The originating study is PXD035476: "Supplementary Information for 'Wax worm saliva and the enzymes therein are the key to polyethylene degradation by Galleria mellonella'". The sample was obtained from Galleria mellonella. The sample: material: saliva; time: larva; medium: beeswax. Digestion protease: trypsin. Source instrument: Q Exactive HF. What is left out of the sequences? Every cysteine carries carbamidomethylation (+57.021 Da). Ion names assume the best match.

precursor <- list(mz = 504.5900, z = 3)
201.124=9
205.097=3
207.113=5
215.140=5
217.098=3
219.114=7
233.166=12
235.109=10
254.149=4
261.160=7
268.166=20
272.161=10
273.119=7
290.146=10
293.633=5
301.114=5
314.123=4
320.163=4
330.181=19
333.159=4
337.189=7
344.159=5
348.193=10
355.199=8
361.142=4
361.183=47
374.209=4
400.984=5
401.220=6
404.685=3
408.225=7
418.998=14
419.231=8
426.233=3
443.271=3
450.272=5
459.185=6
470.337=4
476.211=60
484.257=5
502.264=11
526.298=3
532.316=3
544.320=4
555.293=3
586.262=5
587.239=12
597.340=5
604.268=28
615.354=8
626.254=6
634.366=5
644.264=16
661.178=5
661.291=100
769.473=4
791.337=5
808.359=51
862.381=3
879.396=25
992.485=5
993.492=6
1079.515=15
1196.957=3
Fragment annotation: {"290.146": "y2 +DR", "361.183": "y3 +A", "476.211": "y4 +D", "604.268": "y5 +Q", "661.291": "y6 +G", "808.359": "y7 +F", "404.685": "y7^2", "879.396": "y8 +A", "992.485": "y9 +L", "1079.515": "y10 +S", "273.119": "y2-17", "344.159": "y3-17", "459.185": "y4-17", "586.262": "y5-18", "587.239": "y5-17", "293.633": "y5-18^2", "644.264": "y6-17", "791.337": "y7-17", "268.166": "b3-18", "502.264": "b5-18", "615.354": "b6-18", "201.124": "int. SL", "205.097": "int. FG", "207.113": "int. FS-28", "215.140": "int. TI", "217.098": "int. FS-18", "219.114": "int. AF", "233.166": "int. IF-28", "235.109": "int. FS", "254.149": "int. SLA-18", "261.160": "int. IF", "272.161": "int. SLA", "301.114": "int. GQD", "330.181": "int. IFS-18", "333.159": "int. FGQ", "348.193": "int. IFS", "419.231": "int. FSLA", "993.492": "y9 isotope"}
Leading candidate: ATIFSLAFGQDADR
Confidence in the match: very high, 99%
PTMs: none; Chemical formula: C67H102N18O22; Explained intensity: 82%; Cleavages seen: 9 of 13; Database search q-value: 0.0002; Protein's organism: Galleria mellonella; Precursor neutral mass: 1510.748 Da